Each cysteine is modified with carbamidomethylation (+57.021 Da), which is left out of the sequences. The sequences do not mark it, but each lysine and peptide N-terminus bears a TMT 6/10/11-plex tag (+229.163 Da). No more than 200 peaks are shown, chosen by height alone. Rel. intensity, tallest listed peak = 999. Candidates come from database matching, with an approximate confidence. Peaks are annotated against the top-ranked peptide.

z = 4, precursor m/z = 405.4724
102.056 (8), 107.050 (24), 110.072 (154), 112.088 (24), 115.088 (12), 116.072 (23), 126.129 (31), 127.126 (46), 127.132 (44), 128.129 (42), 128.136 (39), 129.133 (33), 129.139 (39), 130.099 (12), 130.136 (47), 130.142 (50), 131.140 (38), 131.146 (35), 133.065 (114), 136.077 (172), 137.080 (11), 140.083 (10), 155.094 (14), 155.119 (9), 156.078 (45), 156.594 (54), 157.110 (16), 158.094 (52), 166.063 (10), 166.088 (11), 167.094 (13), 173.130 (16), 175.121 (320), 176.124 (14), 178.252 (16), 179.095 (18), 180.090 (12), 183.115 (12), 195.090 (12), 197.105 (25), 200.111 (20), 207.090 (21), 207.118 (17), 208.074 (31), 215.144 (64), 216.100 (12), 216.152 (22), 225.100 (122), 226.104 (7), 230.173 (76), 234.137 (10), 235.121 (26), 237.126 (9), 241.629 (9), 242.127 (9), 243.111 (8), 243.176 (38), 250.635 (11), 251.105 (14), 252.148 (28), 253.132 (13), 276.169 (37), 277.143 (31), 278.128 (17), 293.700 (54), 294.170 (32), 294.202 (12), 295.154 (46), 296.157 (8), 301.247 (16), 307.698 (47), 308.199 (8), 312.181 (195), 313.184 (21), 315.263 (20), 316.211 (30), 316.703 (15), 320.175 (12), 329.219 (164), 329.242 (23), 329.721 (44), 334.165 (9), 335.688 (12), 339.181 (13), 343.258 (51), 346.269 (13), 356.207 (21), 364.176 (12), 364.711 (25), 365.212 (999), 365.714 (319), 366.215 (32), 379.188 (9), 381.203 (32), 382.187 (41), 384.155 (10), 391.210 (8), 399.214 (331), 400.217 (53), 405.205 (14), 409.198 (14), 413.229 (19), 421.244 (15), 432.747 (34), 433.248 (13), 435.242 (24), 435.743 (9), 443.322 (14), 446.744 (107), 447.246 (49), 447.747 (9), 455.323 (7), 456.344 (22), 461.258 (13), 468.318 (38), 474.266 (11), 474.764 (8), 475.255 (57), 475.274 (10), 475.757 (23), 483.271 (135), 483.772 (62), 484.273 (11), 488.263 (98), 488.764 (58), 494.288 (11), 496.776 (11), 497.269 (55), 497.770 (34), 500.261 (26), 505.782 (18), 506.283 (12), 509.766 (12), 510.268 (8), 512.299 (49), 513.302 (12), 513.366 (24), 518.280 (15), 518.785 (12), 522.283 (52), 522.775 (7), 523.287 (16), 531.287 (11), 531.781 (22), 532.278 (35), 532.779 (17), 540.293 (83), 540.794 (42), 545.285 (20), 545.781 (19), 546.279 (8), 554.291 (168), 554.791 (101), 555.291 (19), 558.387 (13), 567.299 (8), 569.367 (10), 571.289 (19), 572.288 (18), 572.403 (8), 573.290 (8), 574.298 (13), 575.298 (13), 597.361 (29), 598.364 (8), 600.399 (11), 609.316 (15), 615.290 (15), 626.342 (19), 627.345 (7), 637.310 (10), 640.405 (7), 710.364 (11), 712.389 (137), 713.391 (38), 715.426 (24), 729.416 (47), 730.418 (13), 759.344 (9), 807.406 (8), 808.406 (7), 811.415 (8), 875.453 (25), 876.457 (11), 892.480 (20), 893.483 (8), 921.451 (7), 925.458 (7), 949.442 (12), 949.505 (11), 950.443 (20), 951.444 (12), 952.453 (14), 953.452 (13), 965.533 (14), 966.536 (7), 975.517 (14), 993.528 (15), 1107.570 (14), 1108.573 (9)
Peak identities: {"175.121": "y_1", "312.181": "y_2", "156.594": "y_2++", "399.214": "y_3", "200.111": "y_3++", "512.299": "y_4", "626.342": "y_5", "329.242": "b_1", "243.176": "b_2++", "307.698": "b_3++", "729.416": "b_4", "365.212": "b_4++", "892.480": "b_5", "446.744": "b_5++", "993.528": "b_6", "497.269": "b_6++", "1107.570": "b_7", "554.291": "b_7++", "157.110": "y_1-H2O", "158.094": "y_1-NH3", "294.170": "y_2-H2O", "295.154": "y_2-NH3", "381.203": "y_3-H2O", "382.187": "y_3-NH3", "494.288": "y_4-H2O", "609.316": "y_5-NH3", "710.364": "y_6-NH3", "637.310": "y_10-NH3++", "468.318": "b_2-NH3", "597.361": "b_3-NH3", "712.389": "b_4-NH3", "356.207": "b_4-H2O++", "875.453": "b_5-NH3", "975.517": "b_6-H2O", "488.263": "b_6-H2O++", "545.285": "b_7-H2O++", "301.247": "a_1", "965.533": "a_6", "540.293": "parent+++", "197.105": "internal-SH-CO", "207.090": "internal-SH-H2O", "216.100": "internal-TN", "225.100": "internal-SH", "102.056": "imm. E", "110.072": "imm. H", "112.088": "imm. R-NH3", "136.077": "imm. Y", "230.173": "cleaved tag", "126.129": "reporter ion", "127.126": "reporter ion", "127.132": "reporter ion", "128.129": "reporter ion", "128.136": "reporter ion", "129.133": "reporter ion", "129.139": "reporter ion", "130.136": "reporter ion", "130.142": "reporter ion", "131.140": "reporter ion", "131.146": "reporter ion", "137.080": "imm. Y M+1", "176.124": "y_1 M+1", "226.104": "internal-SH M+1", "296.157": "y_2-NH3 M+1", "308.199": "b_3++ M+1", "313.184": "y_2 M+1", "365.714": "b_4++ M+1", "366.215": "b_4++ M+2", "400.217": "y_3 M+1", "447.246": "b_5++ M+1", "447.747": "b_5++ M+2", "488.764": "b_6-H2O++ M+1", "497.770": "b_6++ M+1", "513.302": "y_4 M+1", "554.791": "b_7++ M+1", "555.291": "b_7++ M+2", "598.364": "b_3-NH3 M+1", "627.345": "y_5 M+1", "713.391": "b_4-NH3 M+1", "730.418": "b_4 M+1", "876.457": "b_5-NH3 M+1", "893.483": "b_5 M+1", "966.536": "a_6 M+1", "1108.573": "b_7 M+1"}
Match: VREDYTNLSHR
Reliability: secure
Share of listed intensity explained: 68%
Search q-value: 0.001
From protein: Uncharacterized protein (Dhaf_1215, B8G157)
Taxon: Desulfitobacterium hafniense
Precursor neutral mass: 1617.860 Da
Residues the ladder does not order: none

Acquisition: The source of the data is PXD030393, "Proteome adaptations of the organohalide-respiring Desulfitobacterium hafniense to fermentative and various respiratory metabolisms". The analysed material came from Desulfitobacterium hafniense DCB-2. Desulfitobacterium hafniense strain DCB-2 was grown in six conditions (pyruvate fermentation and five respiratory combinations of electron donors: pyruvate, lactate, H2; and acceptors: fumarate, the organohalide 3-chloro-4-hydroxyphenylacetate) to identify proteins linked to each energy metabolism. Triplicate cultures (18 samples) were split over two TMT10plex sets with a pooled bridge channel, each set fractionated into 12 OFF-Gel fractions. Sample conditions: strain: DCB-2; material: cells; extract: OFF-Gel peptide fraction; fraction: 10. Enzymatic digestion was performed using trypsin. Precursors were fragmented using HCD; instrument: Orbitrap Fusion Lumos.